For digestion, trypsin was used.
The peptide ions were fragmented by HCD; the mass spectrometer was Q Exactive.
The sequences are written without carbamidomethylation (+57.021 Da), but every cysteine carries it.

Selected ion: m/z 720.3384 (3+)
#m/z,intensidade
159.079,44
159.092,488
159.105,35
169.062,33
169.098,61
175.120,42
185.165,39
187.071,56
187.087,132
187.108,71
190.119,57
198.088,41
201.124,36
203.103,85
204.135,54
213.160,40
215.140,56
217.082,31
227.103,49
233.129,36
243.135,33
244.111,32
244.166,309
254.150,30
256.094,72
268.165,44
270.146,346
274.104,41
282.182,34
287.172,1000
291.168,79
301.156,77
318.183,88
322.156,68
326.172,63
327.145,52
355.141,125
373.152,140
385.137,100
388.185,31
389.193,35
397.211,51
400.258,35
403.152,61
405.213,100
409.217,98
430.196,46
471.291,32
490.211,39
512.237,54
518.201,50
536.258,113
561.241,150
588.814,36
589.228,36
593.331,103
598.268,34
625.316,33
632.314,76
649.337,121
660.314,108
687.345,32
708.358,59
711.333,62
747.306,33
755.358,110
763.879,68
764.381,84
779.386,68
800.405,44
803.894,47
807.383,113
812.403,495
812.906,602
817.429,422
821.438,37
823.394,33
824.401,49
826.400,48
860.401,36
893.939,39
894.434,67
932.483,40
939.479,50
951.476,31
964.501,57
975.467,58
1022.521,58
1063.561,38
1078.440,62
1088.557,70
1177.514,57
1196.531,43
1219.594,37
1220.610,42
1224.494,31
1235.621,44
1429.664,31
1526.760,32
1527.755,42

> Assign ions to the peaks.
204.135 -> y2, 291.168 -> y3, 405.213 -> y4, 536.258 -> y5, 649.337 -> y6, 817.429 -> y8, 409.217 -> y8 2+, 964.501 -> y9, 1063.561 -> y10, 1235.621 -> y12, 1526.760 -> y15, 763.879 -> y15 2+, 812.403 -> y16 2+, 893.939 -> y17 2+, 187.071 -> b2, 373.152 -> b3, 598.268 -> b11 2+, 187.108 -> y2-NH3, 388.185 -> y4-NH3, 632.314 -> y6-NH3, 800.405 -> y8-NH3, 755.358 -> y15-NH3 2+, 803.894 -> y16-NH3 2+, 169.062 -> b2-H2O, 355.141 -> b3-H2O, 518.201 -> b4-H2O, 1078.440 -> b10-H2O, 1177.514 -> b11-H2O, 711.333 -> b13-H2O 2+, 159.079 -> a2, 282.182 -> int PAL, 389.193 -> int PPGH, 561.241 -> int PPGHGD, 159.092 -> imm(W), 764.381 -> y15 2+ isotope, 812.906 -> y16 2+ isotope, 894.434 -> y17 2+ isotope, 1527.755 -> y15 isotope

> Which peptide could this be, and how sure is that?
EGWYPPGHGDVFPALMNSGK (confidence 99%)

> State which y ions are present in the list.
y2, y3, y4, y5, y6, y8, y9, y10, y12, y15, y16 and y17.

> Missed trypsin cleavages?
No.

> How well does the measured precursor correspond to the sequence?
The calculated value is m/z 720.3387, and the resulting error is -0.4 ppm.